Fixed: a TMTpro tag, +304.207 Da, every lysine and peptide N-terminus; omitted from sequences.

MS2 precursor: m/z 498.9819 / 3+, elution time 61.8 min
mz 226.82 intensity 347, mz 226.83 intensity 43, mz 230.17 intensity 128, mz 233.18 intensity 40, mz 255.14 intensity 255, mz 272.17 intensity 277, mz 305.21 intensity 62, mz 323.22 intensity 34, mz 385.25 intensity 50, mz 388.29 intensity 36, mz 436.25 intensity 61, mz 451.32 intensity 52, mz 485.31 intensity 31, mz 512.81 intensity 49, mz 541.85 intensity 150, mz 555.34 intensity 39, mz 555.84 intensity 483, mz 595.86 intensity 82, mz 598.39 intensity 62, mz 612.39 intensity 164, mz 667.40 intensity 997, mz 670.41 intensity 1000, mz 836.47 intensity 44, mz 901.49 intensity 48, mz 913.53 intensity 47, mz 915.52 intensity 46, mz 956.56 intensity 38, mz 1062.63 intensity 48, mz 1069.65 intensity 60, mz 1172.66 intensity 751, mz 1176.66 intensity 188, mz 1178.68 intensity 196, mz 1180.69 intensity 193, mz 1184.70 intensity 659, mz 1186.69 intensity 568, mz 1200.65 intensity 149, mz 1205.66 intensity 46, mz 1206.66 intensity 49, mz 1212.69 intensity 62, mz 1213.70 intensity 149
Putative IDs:
#1 MKELIPR (confidence 0.80)
Observed mass: 1493.924 Da
Marked peaks:
ion	m/z
y2-NH3	255.14
y2	272.17
tag ion	305.21
y3	385.25
b1	436.25
b4 2+	555.84
b5 2+	612.39

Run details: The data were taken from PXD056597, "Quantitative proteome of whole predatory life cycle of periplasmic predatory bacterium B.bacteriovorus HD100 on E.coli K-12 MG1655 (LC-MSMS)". organism=Bdellovibrio bacteriovorus HD100. Experimental condition: strain: HD100 and K-12 MG1655; material: cell pellet; genotype: wild type; medium: Ca/HEPES buffer. Digested with trypsin. Spectra were acquired on Orbitrap Fusion Lumos.